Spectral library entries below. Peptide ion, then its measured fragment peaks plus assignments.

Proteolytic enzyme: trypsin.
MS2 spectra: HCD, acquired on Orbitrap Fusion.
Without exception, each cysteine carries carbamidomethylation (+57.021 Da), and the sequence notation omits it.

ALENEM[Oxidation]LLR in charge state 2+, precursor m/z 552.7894
	120.0808, int 36
	129.1024, int 79
	136.0758, int 42
	147.1129, int 34
	157.1335, int 999 a2
	171.1128, int 22
	173.3853, int 43
	175.1189, int 258 y1
	181.0613, int 25
	185.1284, int 400 b2
	185.1376, int 24
	185.1648, int 93
	186.1235, int 20
	195.0771, int 23
	199.1805, int 53 int(LL-CO)
	200.1396, int 20
	213.0869, int 24
	213.1598, int 36
	215.1391, int 50 int(LE-CO)
	226.0822, int 43 int(EN-H2O)
	227.1754, int 34 int(LL)
	243.1338, int 58 int(LE)
	244.0927, int 25 int(EN)
	288.2029, int 105 y2
	314.1703, int 40 b3
	333.5695, int 20
	383.1919, int 19
	383.6022, int 19
	393.7100, int 21
	401.2868, int 122 y3
	411.2115, int 29
	419.7242, int 104
	467.2586, int 21
	484.3237, int 55 y4-CH4SO
	500.2617, int 23
	502.1593, int 41
	512.2748, int 20
	517.2721, int 38 y8++
	548.3217, int 136 y4
	613.3654, int 53 y5-CH4SO
	675.2518, int 20
	677.3644, int 163 y5
	727.4091, int 240 y6-CH4SO
	773.3900, int 23 y6-H2O
	774.3812, int 35 y6-NH3
	778.3745, int 34
	779.3912, int 22
	791.4070, int 323 y6
	802.3743, int 42
	813.4500, int 21
	829.4376, int 30
	838.4370, int 69
	839.4299, int 58
	856.4518, int 283 y7-CH4SO
	893.4369, int 46
	902.4409, int 84 y7-H2O
	903.4303, int 76 y7-NH3
	920.4492, int 547 y7
	931.4192, int 23
	932.4211, int 26
	956.4469, int 19
	969.5517, int 19
	1044.5043, int 23
	1056.3179, int 21
P(correct): 99%

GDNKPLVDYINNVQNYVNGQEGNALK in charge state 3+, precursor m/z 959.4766
	120.0808, int 214
	129.1020, int 250 y1-H2O
	136.0756, int 394 Y immonium
	147.1126, int 188 y1
	173.3845, int 235
	173.3934, int 140
	175.1188, int 142
	209.1326, int 164
	211.1439, int 133 int(PL)
	226.1178, int 141
	227.1020, int 192
	229.0930, int 206 int(NN)
	243.1074, int 129 int(QN)
	243.1457, int 154 int(NK)
	244.1296, int 117
	278.1141, int 155 int(NY)
	328.1620, int 148 int(NNV)
	354.1750, int 133
	355.1621, int 134
	380.1557, int 164
	448.2758, int 114
	502.2978, int 228 y5
	505.2417, int 122 int(YINN)
	672.3338, int 163 b12++
	687.9186, int 125
	692.8856, int 119
	718.0715, int 115
	724.3964, int 284 b7
	725.3845, int 120
	753.3807, int 143
	816.4230, int 473 y8
	839.4223, int 191 b8
	842.9180, int 130 b15++
	875.5735, int 119
	904.4519, int 132
	907.4320, int 130
	912.2856, int 128
	917.4556, int 167
	924.4521, int 114 b16++
	930.4611, int 880 y9
	932.4442, int 139
	936.4429, int 115
	1002.4880, int 236 b9
	1013.5153, int 125
	1015.0167, int 154
	1029.5326, int 999 y10
	1033.5145, int 183
	1034.7086, int 116
	1042.0114, int 118
	1064.0222, int 148
	1097.1724, int 140
	1098.5597, int 165 b10-NH3
	1109.5831, int 133
	1113.5745, int 140
	1115.5782, int 114 b10
	1116.5781, int 164
	1137.5509, int 128
	1192.5901, int 241 y11
	1247.5698, int 115
	1306.6367, int 199 y12
	1307.6428, int 296 y12 13C
	1417.6614, int 160 y13-NH3
	1434.6909, int 307 y13
	1674.6967, int 114
P(correct): 99%

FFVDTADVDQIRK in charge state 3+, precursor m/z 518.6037
	120.0809, int 999 F immonium
	129.1022, int 115 y1-H2O
	130.0861, int 56 y1-NH3
	136.0758, int 991
	143.1179, int 48
	147.1129, int 93 y1
	149.0450, int 97
	155.0815, int 123
	167.0553, int 53
	173.0921, int 168
	175.1190, int 118
	183.0761, int 73
	183.1490, int 70
	187.1075, int 105
	200.1081, int 45
	200.1393, int 46 y3-NH3++
	201.0871, int 115
	201.1232, int 56
	215.1027, int 98
	217.0815, int 49
	219.1493, int 194
	239.0951, int 50
	247.1436, int 68
	262.1515, int 105
	267.1490, int 450 a2
	270.1082, int 320
	281.0514, int 70
	295.1437, int 135 b2
	299.0616, int 523
	341.1805, int 155
	344.9757, int 72
	359.0277, int 61
	369.1765, int 188
	397.5365, int 284
	399.2103, int 215
	411.7155, int 48
	415.0374, int 143
	433.2788, int 81
	433.7798, int 86
	461.2491, int 64
	472.7608, int 76 y8++
	502.2149, int 59
	512.2942, int 215
	516.2442, int 76
	523.2848, int 163 y9++
	544.3575, int 62 y4
	547.2744, int 137
	580.7974, int 188 y10++
	595.8038, int 279
	630.3323, int 254 y11++
	645.8229, int 42
	651.3111, int 43
	659.3829, int 117 y5
	675.3580, int 273
	703.8669, int 98 y12++
	758.4500, int 120 y6
	822.4255, int 326
	873.4761, int 130 y7
	921.4954, int 76
	944.5162, int 120 y8
	1036.5179, int 49
	1045.5621, int 73 y9
	1093.5372, int 104
	1160.5892, int 84 y10
P(correct): 99%